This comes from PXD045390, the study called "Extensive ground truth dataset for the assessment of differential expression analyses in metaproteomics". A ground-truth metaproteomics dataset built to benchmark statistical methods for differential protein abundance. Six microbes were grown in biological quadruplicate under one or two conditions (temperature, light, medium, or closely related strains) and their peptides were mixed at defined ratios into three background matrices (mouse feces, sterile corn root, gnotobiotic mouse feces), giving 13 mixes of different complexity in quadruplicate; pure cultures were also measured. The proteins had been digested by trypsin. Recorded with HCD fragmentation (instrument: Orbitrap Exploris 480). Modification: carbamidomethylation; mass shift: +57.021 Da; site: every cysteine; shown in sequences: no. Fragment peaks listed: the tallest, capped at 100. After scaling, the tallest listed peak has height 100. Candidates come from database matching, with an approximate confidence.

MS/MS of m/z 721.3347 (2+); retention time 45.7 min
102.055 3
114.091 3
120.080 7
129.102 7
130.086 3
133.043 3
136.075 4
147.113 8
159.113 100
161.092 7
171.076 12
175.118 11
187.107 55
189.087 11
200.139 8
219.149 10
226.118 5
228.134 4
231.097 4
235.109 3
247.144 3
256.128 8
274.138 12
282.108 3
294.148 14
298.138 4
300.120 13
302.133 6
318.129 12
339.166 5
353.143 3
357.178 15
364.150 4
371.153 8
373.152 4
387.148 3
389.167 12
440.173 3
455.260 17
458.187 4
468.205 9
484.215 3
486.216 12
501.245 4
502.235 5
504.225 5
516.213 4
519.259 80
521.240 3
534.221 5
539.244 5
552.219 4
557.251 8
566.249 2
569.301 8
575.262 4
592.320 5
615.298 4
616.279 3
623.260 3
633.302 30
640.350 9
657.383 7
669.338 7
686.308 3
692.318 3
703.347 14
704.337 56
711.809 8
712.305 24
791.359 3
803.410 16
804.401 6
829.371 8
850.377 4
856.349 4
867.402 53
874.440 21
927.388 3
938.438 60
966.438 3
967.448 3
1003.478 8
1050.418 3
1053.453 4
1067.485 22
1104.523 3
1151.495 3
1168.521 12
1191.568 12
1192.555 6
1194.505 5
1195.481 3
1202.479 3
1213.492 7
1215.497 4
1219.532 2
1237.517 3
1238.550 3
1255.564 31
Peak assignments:
| m/z | ion |
|---|---|
| 147.113 | y1 |
| 294.148 | y2 |
| 519.259 | y4 |
| 633.302 | y5 |
| 704.337 | y6 |
| 867.402 | y7 |
| 938.438 | y8 |
| 1067.485 | y9 |
| 1168.521 | y10 |
| 1255.564 | y11 |
| 187.107 | b2 |
| 274.138 | b3 |
| 504.225 | b5 |
| 575.262 | b6 |
| 129.102 | y1-H2O |
| 130.086 | y1-NH3 |
| 455.260 | y4-CH4SO |
| 501.245 | y4-H2O |
| 502.235 | y4-NH3 |
| 569.301 | y5-CH4SO |
| 616.279 | y5-NH3 |
| 850.377 | y7-NH3 |
| 874.440 | y8-CH4SO |
| 1003.478 | y9-CH4SO |
| 1104.523 | y10-CH4SO |
| 1151.495 | y10-NH3 |
| 1191.568 | y11-CH4SO |
| 256.128 | b3-H2O |
| 357.178 | b4-H2O |
| 486.216 | b5-H2O |
| 557.251 | b6-H2O |
| 791.359 | b8-H2O |
| 159.113 | a2 |
| 161.092 | int ST-CO |
| 171.076 | int ST-H2O |
| 189.087 | int ST |
| 226.118 | int PQ |
| 231.097 | int TE |
| 235.109 | int AY |
| 300.120 | int STE-H2O |
| 302.133 | int TEA |
| 318.129 | int STE |
| 364.150 | int EAY |
| 373.152 | int PQM(+15.99) |
| 389.167 | int STEA |
| 102.055 | immonium E |
| 136.075 | immonium Y |
Match: SVSTEAYANPQM(+15.99)K (confident, 99%)
Mods: oxidation on M12; Molecular formula: C60H96N16O23S; Calculated monoisotopic mass: 1440.6555 Da; Precursor mass error: -0.4 ppm; Intensity explained: 73%; Bonds covered: 10 of 12; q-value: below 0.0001; Neutral mass: 1440.655 Da; Stretches of unproven order: S1-V2, P10-Q11